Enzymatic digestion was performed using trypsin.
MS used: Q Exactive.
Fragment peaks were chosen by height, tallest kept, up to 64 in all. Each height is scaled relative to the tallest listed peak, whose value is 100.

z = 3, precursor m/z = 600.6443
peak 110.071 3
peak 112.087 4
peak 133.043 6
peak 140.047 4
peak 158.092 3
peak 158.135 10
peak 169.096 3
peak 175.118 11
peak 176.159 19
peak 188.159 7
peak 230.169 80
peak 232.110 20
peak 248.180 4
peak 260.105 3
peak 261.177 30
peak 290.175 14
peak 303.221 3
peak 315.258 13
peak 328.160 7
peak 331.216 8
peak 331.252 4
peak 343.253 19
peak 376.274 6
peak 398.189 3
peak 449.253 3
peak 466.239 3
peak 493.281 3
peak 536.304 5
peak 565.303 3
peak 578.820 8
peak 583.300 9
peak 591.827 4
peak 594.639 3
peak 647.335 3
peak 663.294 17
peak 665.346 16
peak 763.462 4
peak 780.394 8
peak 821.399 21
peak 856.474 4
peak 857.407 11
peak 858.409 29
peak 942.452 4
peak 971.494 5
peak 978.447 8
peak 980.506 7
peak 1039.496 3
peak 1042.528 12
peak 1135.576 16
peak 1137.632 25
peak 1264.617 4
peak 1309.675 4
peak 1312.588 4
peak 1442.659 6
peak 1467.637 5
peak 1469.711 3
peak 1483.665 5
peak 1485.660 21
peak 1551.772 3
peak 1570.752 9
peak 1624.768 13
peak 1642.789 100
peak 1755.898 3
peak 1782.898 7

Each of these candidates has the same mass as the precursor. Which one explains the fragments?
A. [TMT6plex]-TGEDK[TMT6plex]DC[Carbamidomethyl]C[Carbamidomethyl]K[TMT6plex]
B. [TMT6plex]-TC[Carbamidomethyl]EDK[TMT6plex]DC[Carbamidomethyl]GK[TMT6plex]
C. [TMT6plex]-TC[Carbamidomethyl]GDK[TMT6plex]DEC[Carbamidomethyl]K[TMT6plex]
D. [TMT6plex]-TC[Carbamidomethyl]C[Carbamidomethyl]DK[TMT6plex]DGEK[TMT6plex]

Answer: C
In terms of matched b and y ions, the counts are 5 for A, 4 for B, 10 for C and 4 for D.

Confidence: confident, 99%
Annotation: 376.27 [y1]; 536.30 [y2]; 665.35 [y3]; 1137.63 [y5]; 1309.68 [y7]; 1469.71 [y8]; 331.22 [b1]; 663.29 [b4]; 1135.58 [b6]; 1264.62 [b7]; 647.34 [y3-H2O]; 303.22 [a1]; 594.64 [precursor-H2O+++]; 133.04 [imm(C(cam))]; 230.17 [cleaved tag]